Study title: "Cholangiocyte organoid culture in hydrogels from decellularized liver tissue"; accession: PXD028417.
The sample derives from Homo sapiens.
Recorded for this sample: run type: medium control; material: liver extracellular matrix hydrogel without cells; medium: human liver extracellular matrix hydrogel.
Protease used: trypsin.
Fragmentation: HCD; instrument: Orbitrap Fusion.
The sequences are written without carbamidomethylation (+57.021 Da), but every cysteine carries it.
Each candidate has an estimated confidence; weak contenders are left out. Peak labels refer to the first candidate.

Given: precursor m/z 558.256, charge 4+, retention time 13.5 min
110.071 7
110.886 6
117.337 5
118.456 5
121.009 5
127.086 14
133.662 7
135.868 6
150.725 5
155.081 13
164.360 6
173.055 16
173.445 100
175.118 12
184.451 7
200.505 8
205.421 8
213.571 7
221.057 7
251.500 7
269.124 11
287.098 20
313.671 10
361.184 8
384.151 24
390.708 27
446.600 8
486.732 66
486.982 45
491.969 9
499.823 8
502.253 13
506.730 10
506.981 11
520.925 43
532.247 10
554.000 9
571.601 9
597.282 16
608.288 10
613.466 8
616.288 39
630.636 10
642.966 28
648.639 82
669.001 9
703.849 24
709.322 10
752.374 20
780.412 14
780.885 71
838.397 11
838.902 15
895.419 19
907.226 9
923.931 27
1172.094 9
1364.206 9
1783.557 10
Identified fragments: 175.118 is y1 +R, 361.184 is y3 +GE, 313.671 is y5^2+ +HK, 780.412 is y7 +PG, 390.708 is y7^2+, 703.849 is y13^2+, 752.374 is y14^2+ +P, 780.885 is y15^2+ +G, 520.925 is y15^3+, 838.397 is y16^2+ +D, 895.419 is y17^2+ +N, 597.282 is y17^3+, 923.931 is y18^2+ +G, 616.288 is y18^3+, 648.639 is y19^3+ +P, 486.732 is y19^4+, 173.055 is b2 +DG, 287.098 is b3 +N, 384.151 is b4 +P, 532.247 is y10-17^2+, 554.000 is p-17^4+, 127.086 is PG-28 internal, 155.081 is PG internal, 269.124 is GNP internal, 110.071 is imm. H, 486.982 is y19^4+ M+1, 838.902 is y16^2+ M+1
Assignment: DGNPGNDGPP[Oxidation]GRDGQPGHKGER (prob. 65%)
Neutral mass: 2228.995 Da